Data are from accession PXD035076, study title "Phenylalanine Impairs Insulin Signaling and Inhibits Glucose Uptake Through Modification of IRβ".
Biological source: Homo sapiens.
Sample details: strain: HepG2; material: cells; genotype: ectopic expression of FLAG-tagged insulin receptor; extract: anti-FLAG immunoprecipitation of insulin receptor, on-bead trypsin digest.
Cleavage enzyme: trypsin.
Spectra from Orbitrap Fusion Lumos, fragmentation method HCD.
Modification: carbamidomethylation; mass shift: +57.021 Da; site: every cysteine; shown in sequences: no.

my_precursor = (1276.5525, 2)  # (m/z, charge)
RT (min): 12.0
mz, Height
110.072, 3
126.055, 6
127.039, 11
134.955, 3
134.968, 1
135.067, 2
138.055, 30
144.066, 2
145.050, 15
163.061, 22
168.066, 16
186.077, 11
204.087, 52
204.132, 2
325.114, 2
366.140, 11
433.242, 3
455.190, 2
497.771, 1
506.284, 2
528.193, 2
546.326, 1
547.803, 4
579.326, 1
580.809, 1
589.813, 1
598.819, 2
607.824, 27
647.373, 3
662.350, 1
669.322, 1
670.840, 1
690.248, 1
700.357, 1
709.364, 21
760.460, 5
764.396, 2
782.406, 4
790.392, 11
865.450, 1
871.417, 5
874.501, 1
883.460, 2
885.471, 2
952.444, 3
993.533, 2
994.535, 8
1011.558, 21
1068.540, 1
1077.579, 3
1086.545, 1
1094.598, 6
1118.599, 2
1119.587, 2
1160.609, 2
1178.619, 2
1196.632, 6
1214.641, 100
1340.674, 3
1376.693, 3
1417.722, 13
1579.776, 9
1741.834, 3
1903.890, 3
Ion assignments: immonium H at 110.072; ox HexNAc fragment at 138.055; ox HexNAc fragment at 144.066; ox HexNAc-2H2O at 168.066; ox HexNAc-H2O at 186.077; ox HexNAc at 204.087; y2 at 204.132; ox HexHexNAc at 366.140; y4 at 433.242; Y0++ at 506.284; ox Hex2HexNAc at 528.193; y5 at 546.326; b5 at 579.326; Y1++ at 607.824; y6 at 647.373; Y2++ at 709.364; y7 at 760.460; Y3++ at 790.392; b8 at 865.450; Y4++ at 871.417; y8 at 874.501; Y5++ at 952.444; Y0 at 1011.558; Y1 at 1214.641; Y2 at 1417.722; Y3 at 1579.776; Y4 at 1741.834; Y5 at 1903.890
What it could be:
1. HN[Glycan:HexNAc2Hex7]LTITQGK, 90%
Modified residues: an N-glycan of composition HexNAc2Hex7 on N2
Molecular formula: C101H170N16O59
Explained intensity: 74%
Bond coverage: 7 of 8
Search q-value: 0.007
Taxon: Homo sapiens
Measured neutral mass: 2551.090 Da
Residues whose order the peaks leave open: T6-Q7